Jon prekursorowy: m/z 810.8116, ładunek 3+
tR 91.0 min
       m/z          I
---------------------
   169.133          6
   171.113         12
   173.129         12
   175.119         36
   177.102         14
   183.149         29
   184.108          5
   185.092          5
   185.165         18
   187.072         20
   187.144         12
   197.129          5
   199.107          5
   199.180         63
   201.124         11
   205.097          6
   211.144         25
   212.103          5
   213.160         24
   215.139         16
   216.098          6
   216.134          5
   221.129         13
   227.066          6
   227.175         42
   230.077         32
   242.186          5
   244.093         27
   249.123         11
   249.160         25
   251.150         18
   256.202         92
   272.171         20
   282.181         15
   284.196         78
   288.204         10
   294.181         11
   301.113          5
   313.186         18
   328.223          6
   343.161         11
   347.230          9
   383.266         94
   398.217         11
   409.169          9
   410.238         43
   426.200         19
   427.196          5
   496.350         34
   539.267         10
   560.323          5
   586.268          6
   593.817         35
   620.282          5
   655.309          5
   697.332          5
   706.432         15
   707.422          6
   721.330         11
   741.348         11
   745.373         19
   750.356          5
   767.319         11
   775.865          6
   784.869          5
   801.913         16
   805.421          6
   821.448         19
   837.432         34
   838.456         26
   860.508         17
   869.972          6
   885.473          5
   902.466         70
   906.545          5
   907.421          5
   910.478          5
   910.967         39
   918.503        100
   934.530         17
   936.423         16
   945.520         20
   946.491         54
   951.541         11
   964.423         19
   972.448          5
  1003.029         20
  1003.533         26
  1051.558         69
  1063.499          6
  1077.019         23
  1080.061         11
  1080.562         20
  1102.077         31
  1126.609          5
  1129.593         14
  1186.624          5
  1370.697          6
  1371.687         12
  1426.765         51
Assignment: [+57.0215]-LIVLVPPSKPTVNIPSSATIGNR
ID confidence: strong
Lower-ranked matches: none
Modified residues: carbamidomethylation on the N-terminus | Elemental formula: C109H188N30O32 | Calculated monoisotopic mass: 2429.4006 Da | Matched intensity: 36% | Bonds covered: 13 of 22 | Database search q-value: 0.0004 | Protein match: Junctional adhesion molecule A (F11R, Q9Y624) | Precursor neutral mass: 2429.413 Da | Order taken from the database: S8-K9, P10-V12, N13-I14, S16-A18, T19-N22
What each peak is:
175.119  y(1)
560.323  y(5)
805.421  y(8)
902.466  y(9)
1129.593  y(11)
1426.765  y(14)
821.448  y(16)++
869.972  y(17)++
918.503  y(18)++
171.113  b(1)
284.196  b(2)
383.266  b(3)
496.350  b(4)
256.202  a(2)
294.181  internal-VPP
313.186  internal-PSK
343.161  internal-PSSA
410.238  internal-PPSK

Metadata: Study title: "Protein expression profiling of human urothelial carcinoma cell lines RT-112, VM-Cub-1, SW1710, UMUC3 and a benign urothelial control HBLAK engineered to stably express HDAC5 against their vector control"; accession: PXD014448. Sample from Homo sapiens. Experimental condition: strain: VM-CUB-1; material: cultured cells; genotype: empty vector control; health: urothelial carcinoma; medium: DMEM GlutaMAX with 10% fetal calf serum. Digestion of the proteins employed trypsin. Fragmentation by HCD; spectra measured on Q Exactive.